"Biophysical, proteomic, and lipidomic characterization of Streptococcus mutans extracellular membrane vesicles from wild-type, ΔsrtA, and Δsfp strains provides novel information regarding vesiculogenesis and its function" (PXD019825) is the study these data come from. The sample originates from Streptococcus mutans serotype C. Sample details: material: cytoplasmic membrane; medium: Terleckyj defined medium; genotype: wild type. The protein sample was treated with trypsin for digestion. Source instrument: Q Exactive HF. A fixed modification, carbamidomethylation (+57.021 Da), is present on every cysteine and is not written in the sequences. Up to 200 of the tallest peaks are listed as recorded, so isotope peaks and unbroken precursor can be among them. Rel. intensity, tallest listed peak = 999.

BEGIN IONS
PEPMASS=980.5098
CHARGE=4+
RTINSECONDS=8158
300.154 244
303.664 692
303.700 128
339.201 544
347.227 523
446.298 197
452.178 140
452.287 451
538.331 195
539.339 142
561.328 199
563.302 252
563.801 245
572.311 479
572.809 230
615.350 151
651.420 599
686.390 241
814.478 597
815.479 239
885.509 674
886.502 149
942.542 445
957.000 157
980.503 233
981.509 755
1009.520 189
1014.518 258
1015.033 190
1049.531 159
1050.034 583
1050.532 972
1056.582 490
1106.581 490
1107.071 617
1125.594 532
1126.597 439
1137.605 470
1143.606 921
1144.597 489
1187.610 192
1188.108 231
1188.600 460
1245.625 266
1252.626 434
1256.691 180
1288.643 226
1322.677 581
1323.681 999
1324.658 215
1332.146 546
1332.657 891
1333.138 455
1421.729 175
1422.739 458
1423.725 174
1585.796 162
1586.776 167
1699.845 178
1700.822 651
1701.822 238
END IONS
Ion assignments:
- 347.227: y3 +ISK
- 446.298: y4 +V
- 561.328: y5 +N[Deamidated]
- 1009.520: y9
- 1137.605: y10 +K
- 1252.626: y11 +D
- 1323.681: y12 +A
- 1422.739: y13 +V
- 1585.796: y14 +Y
- 1700.822: y15 +D
- 957.000: y17^2 +LV
- 1014.518: y18^2 +D
- 1050.034: y19^2 +A
- 1106.581: y20^2 +L
- 1288.643: y23^2 +SNY
- 1332.146: y24^2 +S
- 538.331: b5
- 651.420: b6 +L
- 814.478: b7 +Y
- 885.509: b8 +A
- 942.542: b9 +G
- 1056.582: b10 +N
- 1143.606: b11 +S
- 572.311: b11^2
- 1256.691: b12 +I
- 1586.776: b29^2
- 1423.725: y26-NH3^2
- 1125.594: b11-H2O
- 563.302: b11-H2O^2
- 980.503: p^4
- 300.154: int(LAD)
- 339.201: int(PQI)
- 452.178: int(SSNY)
- 452.287: int(PQIL)
- 615.350: int(PQILY)
- 686.390: int(PQILYA)
- 539.339: b5 isotope
- 563.801: b11-H2O^2 isotope
- 572.809: b11^2 isotope
- 815.479: b7 isotope
- 1050.532: y19^2 isotope
- 1126.597: b11-H2O isotope
- 1332.657: y24^2 isotope
- 1701.822: y15 isotope
Peptide: KAPQILYAGNSISSNYLADLVDYVADKDFSVN[Deamidated]VISK (98%)
Monoisotopic mass: 3917.9939 Da
Precursor mass error: +4.1 ppm
Protein: Glucose-6-phosphate isomerase (pgi, Q9X670)
Taxon: Streptococcus mutans
Measured neutral mass: 3918.010 Da
Stretches of unproven order: K1-I5, S14-Y16, L20-V21, D28-F29, S30-V31, I34-K36